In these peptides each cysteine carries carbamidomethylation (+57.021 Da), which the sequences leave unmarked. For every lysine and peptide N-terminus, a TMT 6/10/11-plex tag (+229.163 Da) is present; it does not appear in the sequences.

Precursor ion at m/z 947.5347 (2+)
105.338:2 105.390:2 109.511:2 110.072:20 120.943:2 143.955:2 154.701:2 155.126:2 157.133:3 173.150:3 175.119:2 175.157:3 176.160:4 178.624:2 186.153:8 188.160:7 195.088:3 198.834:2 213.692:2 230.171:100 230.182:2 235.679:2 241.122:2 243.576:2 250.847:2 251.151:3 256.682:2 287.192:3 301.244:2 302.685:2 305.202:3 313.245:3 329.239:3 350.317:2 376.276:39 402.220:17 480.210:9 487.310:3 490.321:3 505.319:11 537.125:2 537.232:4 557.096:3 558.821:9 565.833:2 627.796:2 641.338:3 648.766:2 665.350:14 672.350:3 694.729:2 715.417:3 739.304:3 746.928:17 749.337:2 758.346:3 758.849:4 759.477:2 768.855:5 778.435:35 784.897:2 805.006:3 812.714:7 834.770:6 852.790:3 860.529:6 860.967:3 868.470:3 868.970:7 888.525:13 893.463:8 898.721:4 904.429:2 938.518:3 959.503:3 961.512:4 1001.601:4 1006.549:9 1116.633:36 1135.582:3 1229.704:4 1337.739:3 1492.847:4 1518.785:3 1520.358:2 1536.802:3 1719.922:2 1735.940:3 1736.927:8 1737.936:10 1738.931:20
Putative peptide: GDKELDLCEK (confidence 99%)
Monoisotopic mass: 1893.0486 Da
Mass error: +3.3 ppm
Share of listed intensity explained: 57%
Backbone bonds with an ion: 9 of 9
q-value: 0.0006
Source protein: Titin (Ttn, A2ASS6)
Location: 30873-30882
Residues the ladder does not order: none
What each peak is:
m/z 376.276: y1
m/z 505.319: y2
m/z 665.350: y3
m/z 778.435: y4
m/z 893.463: y5
m/z 1006.549: y6
m/z 1135.582: y7
m/z 1492.847: y8
m/z 746.928: y8^2
m/z 287.192: b1
m/z 402.220: b2
m/z 759.477: b3
m/z 888.525: b4
m/z 1001.601: b5
m/z 1116.633: b6
m/z 558.821: b6^2
m/z 1518.785: b9
m/z 487.310: y2-18
m/z 860.529: a4
m/z 715.417: internal DKEL
m/z 230.171: tag ion

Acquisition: organism=Mus musculus. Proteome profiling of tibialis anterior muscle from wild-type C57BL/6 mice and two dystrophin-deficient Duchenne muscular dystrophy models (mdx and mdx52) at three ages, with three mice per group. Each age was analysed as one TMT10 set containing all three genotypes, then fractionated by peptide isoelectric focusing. Recorded for this sample: strain: C57BL/6 background; material: tibialis anterior muscle; health: mixed: healthy and Duchenne muscular dystrophy models; time: 16 weeks of age; multiplexed genotypes: wild type, mdx, mdx52 (3 mice each); fraction: IEF fraction 44. Cleavage enzyme: trypsin. Acquisition: HCD on Q Exactive.